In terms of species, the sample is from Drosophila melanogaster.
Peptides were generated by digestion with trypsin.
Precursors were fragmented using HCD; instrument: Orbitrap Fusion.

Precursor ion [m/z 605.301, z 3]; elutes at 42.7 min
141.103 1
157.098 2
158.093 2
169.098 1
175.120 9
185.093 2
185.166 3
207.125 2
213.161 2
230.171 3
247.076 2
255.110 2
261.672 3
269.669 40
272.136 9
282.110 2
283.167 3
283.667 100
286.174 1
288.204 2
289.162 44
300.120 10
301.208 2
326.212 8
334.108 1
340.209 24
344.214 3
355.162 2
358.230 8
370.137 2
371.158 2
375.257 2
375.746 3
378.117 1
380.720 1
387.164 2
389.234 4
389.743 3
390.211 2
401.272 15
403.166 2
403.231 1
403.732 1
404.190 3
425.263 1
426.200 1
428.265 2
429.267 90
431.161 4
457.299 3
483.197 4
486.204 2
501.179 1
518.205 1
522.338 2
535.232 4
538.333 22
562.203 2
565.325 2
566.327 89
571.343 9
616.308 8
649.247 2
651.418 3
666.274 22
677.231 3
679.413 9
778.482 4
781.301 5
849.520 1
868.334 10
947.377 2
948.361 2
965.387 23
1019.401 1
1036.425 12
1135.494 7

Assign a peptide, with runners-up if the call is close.
[TMT6plex]-AGAHIVAPSDMMDNR, 99%

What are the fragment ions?
141.103: AP-CO internal
157.098: PS-CO internal
158.093: y1-NH3
169.098: AP internal
175.120: y1
185.093: PS internal
185.166: IV-CO internal
213.161: IV internal
230.171: intact tag
247.076: DM internal
272.136: y2-NH3
282.110: PSD-H2O internal
283.667: b4++
289.162: y2
300.120: PSD internal
301.208: b1
334.108: SDM internal
340.209: b5++
358.230: b2
371.158: APSD internal
378.117: DMM internal
387.164: y3-NH3
389.743: b6++
401.272: a3
404.190: y3
425.263: b7++
429.267: b3
431.161: PSDM internal
483.197: y8++
518.205: y4-NH3
535.232: y4
538.333: a4
562.203: PSDMM internal
566.327: b4
649.247: y5-NH3
651.418: a5
666.274: y5
677.231: PSDMMD internal
679.413: b5
778.482: b6
781.301: y6
849.520: b7
868.334: y7
947.377: y8-H2O
948.361: y8-NH3
965.387: y8
1019.401: y9-NH3
1036.425: y9
1135.494: y10

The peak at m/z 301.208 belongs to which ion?
The ion b1 accounts for m/z 301.208: the first residue (A), charge 1+.

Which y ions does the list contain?
y1, y2, y3, y4, y5, y6, y7, y8, y9 and y10.

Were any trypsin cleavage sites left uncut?
No missed cleavages.